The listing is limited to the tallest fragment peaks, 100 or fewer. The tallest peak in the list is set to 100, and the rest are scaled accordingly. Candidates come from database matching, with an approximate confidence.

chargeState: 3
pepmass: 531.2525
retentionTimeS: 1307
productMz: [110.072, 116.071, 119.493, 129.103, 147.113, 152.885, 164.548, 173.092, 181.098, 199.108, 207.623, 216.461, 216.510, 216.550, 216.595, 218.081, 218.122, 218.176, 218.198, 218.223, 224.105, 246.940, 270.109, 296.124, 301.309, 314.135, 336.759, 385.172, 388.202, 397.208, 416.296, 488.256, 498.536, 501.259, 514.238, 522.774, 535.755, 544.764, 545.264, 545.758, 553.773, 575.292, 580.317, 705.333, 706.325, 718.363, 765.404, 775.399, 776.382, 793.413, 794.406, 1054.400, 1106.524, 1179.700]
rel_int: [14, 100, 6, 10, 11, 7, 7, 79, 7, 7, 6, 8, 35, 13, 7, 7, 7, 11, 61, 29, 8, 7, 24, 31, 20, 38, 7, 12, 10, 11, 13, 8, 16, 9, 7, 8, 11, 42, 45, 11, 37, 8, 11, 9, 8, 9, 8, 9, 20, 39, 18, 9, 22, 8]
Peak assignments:
116.071 → y1
173.092 → y2
793.413 → b7
397.208 → b7(2+)
553.773 → b10(2+)
270.109 → y3-H2O
775.399 → b7-H2O
776.382 → b7-NH3
388.202 → b7-H2O(2+)
544.764 → b10-H2O(2+)
545.264 → b10-NH3(2+)
181.098 → int PT-H2O
199.108 → int PT
296.124 → int PTD-H2O
314.135 → int PTD
385.172 → int APTD
110.072 → immonium H
Leading candidate: QQRHTAAPTDPTDGP 90%
Chemical formula: C65H102N22O25 | Calculated mass: 1590.7386 Da | Precursor error: -1.9 ppm | Intensity explained: 53% | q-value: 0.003 | Taxon: Mus musculus | Order not shown by the fragments: Q1-A7, P8-D10, P11-D13

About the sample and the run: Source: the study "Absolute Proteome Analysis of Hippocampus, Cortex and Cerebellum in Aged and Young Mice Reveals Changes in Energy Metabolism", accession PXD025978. Origin (species): Mus musculus. Experimental condition: strain: C57BL/10J; extract: SDS lysate, MED FASP LysC and trypsin digest. Digested with trypsin. Recorded with HCD fragmentation (instrument: Q Exactive HF).